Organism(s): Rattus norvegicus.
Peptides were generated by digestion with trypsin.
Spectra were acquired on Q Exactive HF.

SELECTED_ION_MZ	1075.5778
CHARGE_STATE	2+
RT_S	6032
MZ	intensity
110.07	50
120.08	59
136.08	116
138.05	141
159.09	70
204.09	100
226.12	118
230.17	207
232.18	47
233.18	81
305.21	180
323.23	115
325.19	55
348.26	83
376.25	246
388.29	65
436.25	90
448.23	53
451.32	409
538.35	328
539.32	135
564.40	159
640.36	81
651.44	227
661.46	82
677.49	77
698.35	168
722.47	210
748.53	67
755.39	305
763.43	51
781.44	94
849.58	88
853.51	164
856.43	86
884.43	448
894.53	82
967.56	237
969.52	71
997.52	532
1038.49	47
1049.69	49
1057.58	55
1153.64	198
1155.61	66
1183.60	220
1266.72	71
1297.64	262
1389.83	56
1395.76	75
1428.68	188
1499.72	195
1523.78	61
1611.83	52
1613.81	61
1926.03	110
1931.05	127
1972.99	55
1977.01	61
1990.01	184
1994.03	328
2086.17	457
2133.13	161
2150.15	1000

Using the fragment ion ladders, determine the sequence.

The precursor appears at m/z 1075.5778 with charge 2+; its neutral mass is 2149.141 Da.

y series from the C-terminal end, starting value H2O + H+ (19.018):
y1 451.32: +432.30 = K(+304.21)
y2 538.35: +87.03 = S
y3 651.44: +113.09 = L/I
y4 722.47: +71.03 = A
y5 853.51: +131.04 = M
y6 967.56: +114.05 = N
y7 1153.64: +186.08 = W
y8 1266.72: +113.08 = L/I
y9 1395.76: +129.04 = E
y11 1611.83: +216.07 = a gap that may be D + T, or E + S (this step gives no order)
Remainder from the last y ion to MH+: 538.32 = a gap that may be A + Y, or F + S, or H + P, after taking off the terminal +304.21 (this step gives no order)

The b series goes from the N-terminus, and its starting value is a proton (1.007):
b1 376.25: +375.24 = A with the terminal +304.21
b2 539.32: +163.07 = Y
b3 640.36: +101.04 = T
b4 755.39: +115.03 = D
b5 884.43: +129.04 = E
b6 997.52: +113.09 = L/I
b7 1183.60: +186.08 = W
b8 1297.64: +114.04 = N
b9 1428.68: +131.04 = M
b10 1499.72: +71.04 = A
MH+ - H2O - last b ion: 632.42 = an unassigned stretch

[TMTpro]-AYTDELWNMALSK[TMTpro] is the matched peptide, and its calculated mass is 2149.137 Da. Caveat: nothing in these steps tells L from I.

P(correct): 0.99
Peak labels:
* 2150.15 = precursor
* 997.52 = b6
* 884.43 = b5
* 451.32 = y1
* 538.35 = y2
* 755.39 = b4
* 1297.64 = b8
* 376.25 = b1
* 967.56 = y6
* 651.44 = y3
* 1183.60 = b7
* 722.47 = y4
* 1153.64 = y7
* 1499.72 = b10
* 1428.68 = b9
* 305.21 = tag ion
* 853.51 = y5
* 539.32 = b2
* 136.08 = Y immonium
* 856.43 = a5
* 348.26 = a1
* 640.36 = b3
* 1395.76 = y9
* 1266.72 = y8
* 969.52 = a6
* 159.09 = W immonium
* 1155.61 = a7
* 1611.83 = y11